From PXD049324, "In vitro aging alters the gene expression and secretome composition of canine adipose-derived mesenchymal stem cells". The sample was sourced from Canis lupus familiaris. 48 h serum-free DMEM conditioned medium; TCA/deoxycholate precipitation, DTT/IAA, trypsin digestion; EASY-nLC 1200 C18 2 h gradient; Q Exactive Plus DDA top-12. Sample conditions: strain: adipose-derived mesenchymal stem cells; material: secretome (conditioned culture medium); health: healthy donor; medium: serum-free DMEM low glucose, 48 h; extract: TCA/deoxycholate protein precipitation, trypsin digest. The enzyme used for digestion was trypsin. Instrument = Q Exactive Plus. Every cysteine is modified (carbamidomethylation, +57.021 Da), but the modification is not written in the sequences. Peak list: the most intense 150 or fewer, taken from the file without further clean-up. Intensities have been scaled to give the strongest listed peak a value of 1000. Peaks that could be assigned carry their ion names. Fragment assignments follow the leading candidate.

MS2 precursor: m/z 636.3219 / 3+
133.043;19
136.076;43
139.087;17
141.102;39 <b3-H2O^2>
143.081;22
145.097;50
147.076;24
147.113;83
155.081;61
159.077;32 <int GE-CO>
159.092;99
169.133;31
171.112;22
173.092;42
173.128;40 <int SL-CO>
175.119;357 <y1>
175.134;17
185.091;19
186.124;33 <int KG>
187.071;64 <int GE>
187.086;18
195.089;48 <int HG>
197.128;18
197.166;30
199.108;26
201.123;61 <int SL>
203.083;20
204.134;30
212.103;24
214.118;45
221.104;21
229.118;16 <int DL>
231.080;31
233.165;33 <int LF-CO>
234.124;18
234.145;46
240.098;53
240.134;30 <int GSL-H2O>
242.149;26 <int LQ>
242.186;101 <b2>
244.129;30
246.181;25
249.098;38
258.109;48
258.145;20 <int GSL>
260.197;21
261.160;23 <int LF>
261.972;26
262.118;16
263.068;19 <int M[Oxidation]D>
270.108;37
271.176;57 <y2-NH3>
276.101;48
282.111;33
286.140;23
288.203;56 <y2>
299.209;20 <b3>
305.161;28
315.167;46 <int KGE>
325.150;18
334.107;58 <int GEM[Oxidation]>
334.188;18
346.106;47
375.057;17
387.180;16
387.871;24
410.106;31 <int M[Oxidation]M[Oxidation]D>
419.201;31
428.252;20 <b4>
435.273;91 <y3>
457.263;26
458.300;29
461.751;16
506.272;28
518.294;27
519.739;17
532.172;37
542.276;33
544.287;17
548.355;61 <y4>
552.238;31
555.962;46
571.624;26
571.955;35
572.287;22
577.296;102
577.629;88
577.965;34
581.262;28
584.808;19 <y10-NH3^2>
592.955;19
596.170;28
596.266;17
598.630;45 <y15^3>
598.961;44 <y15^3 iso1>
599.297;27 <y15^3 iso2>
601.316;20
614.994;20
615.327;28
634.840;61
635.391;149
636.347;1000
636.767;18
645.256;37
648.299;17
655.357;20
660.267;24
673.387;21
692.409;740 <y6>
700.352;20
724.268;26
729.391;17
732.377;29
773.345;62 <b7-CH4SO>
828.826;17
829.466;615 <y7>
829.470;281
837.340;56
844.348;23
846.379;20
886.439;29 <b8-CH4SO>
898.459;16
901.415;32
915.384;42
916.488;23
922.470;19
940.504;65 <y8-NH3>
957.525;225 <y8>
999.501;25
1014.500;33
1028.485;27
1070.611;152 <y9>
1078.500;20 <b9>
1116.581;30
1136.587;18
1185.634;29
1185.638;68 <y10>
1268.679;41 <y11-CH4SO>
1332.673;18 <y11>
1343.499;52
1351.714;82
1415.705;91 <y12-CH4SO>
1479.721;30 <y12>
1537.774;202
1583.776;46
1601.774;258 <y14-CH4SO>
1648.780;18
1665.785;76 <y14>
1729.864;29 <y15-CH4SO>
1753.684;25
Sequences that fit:
1. LKGEM[Oxidation]M[Oxidation]DLQHGSLFLR, probability 0.99
Monoisotopic mass: 1905.9441 Da
Mass error: -0.1 ppm
Backbone bonds with an ion: 14 of 15
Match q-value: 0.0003
Measured neutral mass: 1905.944 Da